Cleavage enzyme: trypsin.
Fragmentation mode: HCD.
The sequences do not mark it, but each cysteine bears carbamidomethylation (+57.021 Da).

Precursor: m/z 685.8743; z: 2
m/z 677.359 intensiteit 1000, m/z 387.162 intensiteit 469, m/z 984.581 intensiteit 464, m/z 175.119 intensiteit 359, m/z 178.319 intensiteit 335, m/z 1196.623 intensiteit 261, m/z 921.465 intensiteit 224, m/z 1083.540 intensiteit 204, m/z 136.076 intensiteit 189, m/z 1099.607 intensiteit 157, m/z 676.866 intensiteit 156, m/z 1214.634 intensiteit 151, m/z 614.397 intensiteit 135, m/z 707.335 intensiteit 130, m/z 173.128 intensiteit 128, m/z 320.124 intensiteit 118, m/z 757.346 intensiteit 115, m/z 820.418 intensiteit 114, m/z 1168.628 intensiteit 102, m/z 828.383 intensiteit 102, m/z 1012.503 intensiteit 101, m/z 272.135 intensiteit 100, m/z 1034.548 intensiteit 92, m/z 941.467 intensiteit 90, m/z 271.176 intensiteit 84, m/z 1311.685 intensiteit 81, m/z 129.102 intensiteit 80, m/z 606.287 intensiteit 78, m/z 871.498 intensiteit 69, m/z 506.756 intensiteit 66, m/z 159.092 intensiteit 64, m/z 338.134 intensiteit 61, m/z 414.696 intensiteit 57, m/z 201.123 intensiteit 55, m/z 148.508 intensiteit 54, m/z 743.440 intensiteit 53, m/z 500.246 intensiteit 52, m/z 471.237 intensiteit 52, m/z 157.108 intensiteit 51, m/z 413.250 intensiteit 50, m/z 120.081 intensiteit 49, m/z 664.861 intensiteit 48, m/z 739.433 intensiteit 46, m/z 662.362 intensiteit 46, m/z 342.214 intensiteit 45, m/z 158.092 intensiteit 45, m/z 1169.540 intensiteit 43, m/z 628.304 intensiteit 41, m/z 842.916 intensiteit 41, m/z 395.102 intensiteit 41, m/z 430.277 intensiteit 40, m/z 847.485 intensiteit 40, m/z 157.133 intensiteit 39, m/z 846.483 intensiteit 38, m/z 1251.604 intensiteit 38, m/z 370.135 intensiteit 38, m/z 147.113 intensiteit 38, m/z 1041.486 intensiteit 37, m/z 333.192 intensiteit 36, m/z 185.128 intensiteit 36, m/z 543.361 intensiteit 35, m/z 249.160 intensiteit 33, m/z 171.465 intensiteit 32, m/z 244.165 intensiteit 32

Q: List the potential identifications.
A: RDDLQEAIAALR - 0.99

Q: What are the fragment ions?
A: 157.108 (y1-H2O) | 157.133 (AI-CO internal) | 158.092 (y1-NH3) | 175.119 (y1) | 185.128 (AI internal) | 271.176 (y2-NH3) | 272.135 (b2) | 342.214 (y3-NH3) | 370.135 (b3-NH3) | 387.162 (b3) | 413.250 (y4-NH3) | 414.696 (b7 2+) | 430.277 (y4) | 471.237 (b8 2+) | 500.246 (b4) | 506.756 (b9 2+) | 543.361 (y5) | 614.397 (y6) | 628.304 (b5) | 676.866 (p-H2O 2+) | 677.359 (p-NH3 2+) | 743.440 (y7) | 757.346 (b6) | 828.383 (b7) | 871.498 (y8) | 941.467 (b8) | 984.581 (y9) | 1012.503 (b9) | 1083.540 (b10) | 1099.607 (y10) | 1168.628 (a11) | 1196.623 (b11) | 1214.634 (y11)

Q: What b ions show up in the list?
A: b2, b3, b4, b5, b6, b7, b8, b9, b10 and b11.

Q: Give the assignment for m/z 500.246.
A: The peak at m/z 500.246 is b4: the first 4 residues (RDDL), charge 1+.

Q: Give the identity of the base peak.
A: m/z 677.359: p-NH3 2+, the whole peptide after loss of ammonia.

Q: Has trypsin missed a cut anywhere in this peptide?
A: 1 left uncut: after R1.